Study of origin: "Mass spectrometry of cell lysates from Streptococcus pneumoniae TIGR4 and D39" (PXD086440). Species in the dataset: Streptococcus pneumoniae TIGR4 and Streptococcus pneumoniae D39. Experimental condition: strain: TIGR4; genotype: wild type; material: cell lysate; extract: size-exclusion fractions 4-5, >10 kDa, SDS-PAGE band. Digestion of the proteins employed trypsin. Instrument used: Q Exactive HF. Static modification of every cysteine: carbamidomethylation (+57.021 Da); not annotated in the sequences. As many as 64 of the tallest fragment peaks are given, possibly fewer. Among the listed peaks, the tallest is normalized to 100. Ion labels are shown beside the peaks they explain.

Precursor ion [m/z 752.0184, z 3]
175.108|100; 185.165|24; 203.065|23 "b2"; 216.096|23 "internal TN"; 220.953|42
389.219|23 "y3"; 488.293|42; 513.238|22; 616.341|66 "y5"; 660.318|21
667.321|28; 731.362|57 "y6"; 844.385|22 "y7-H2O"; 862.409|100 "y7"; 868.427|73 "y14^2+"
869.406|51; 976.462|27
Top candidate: SDTNTPNRYETIMDQVVDR, probability 90%
Mods: none; Molecular formula: C92H148N28O36S; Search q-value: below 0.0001; Source protein: Phosphoenolpyruvate carboxylase (ppc, Q97QX6); Residues whose order the peaks leave open: S1-D2, T3-T5, P6-I12, Q15-V16, V17-R19